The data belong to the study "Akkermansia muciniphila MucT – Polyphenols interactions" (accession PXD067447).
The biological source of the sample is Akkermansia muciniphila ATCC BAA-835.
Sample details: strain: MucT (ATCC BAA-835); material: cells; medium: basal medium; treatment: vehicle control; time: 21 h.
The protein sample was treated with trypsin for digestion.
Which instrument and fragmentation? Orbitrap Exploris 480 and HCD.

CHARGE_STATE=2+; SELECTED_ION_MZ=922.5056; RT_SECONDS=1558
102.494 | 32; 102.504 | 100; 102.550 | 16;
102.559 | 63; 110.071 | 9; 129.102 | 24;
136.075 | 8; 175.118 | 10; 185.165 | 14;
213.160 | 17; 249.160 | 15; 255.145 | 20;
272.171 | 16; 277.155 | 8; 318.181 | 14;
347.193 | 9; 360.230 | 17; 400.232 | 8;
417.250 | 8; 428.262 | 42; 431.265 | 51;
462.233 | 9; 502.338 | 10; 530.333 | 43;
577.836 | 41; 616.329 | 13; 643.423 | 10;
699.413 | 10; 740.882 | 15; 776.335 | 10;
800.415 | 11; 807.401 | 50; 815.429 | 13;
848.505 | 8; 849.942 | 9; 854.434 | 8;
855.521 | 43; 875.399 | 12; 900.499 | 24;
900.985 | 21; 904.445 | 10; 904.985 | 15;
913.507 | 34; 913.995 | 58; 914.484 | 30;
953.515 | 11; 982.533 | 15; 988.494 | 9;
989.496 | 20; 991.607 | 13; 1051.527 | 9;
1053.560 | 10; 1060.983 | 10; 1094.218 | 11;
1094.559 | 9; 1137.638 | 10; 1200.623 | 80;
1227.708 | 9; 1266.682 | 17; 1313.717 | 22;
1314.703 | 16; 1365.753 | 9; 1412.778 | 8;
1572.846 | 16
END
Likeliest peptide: YIGQVEAIDRVTVQPR (confident, 99%)
PTMs: none
Formula: C81H134N24O25
Mass error: +0.8 ppm
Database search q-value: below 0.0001
Protein match: Efflux transporter, RND family, MFP subunit (Amuc_2029, B2UP68)
Precursor neutral mass: 1842.997 Da
Ion assignments: 913.995 [p-NH3++], 855.521 [y7+], 577.836 [y10++], 913.507 [p-H2O++], 989.496 [b9+], 255.145 [y2-NH3+], 1266.682 [y11-NH3+], 272.171 [y2+], 1572.846 [b14+], 249.160 [a2+], 953.515 [y8-NH3+], 699.413 [y6+], 175.118 [y1+], 1137.638 [y10-NH3+], 462.233 [b4+], 1365.753 [y12-NH3+], 136.075 [immonium Y], 400.232 [y3+], 277.155 [b2+]